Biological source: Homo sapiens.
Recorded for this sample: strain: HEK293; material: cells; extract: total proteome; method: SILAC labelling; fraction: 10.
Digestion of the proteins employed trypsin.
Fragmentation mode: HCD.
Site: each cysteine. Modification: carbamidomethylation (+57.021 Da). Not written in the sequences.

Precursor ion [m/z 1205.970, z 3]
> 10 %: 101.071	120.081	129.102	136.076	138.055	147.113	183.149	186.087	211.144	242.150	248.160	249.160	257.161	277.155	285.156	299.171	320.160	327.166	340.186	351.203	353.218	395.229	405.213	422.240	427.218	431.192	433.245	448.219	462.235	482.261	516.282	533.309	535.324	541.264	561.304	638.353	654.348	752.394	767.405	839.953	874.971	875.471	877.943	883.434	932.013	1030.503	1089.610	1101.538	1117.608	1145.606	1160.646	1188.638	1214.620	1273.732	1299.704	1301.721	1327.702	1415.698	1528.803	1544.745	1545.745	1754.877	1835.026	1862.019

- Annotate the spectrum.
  {"y1": 147.113, "y2": 248.160, "y3": 395.229, "y4": 482.261, "y6": 638.353, "y7": 752.394, "y8": 883.434, "y9": 1030.503, "y10": 1101.538, "y13": 1415.698, "y14": 1544.745, "y16": 1754.877, "y16^2": 877.943, "b2": 277.155, "b3": 405.213, "b4": 462.235, "b5": 561.304, "b11": 1214.620, "b12": 1327.702, "b17^2": 874.971, "b18": 1862.019, "y1-H2O": 129.102, "a2": 249.160, "a5": 533.309, "a12": 1299.704, "internal LP-CO": 183.149, "internal QG": 186.087, "internal LP": 211.144, "internal LQ": 242.150, "internal QGV": 285.156, "internal LQG": 299.171, "internal PLE": 340.186, "internal PPGV": 351.203, "internal PPGVA": 422.240, "internal PLES": 427.218, "internal PPGVAL": 535.324, "internal PLESN": 541.264, "internal PLESNL": 654.348, "imm(Q)": 101.071, "imm(F)": 120.081, "imm(Y)": 136.076, "b17^2+i": 875.471, "y14+i": 1545.745}

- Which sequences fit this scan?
  YLQGVPEGVRDLPPGVALPLESNLAFMNGVSFTK
Confidence: 0.99

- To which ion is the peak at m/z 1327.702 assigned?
  The peak at m/z 1327.702 is the ion b12, which here means the first 12 residues (YLQGVPEGVRDL), charge 1+.

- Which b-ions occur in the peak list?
  b2, b3, b4, b5, b11, b12, b17 and b18.

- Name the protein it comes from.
  Iron-sulfur cluster assembly factor IBA57, mitochondrial (IBA57, Q5T440), residues 224 to 257.

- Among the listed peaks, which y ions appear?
  y1, y2, y3, y4, y6, y7, y8, y9, y10, y13, y14 and y16.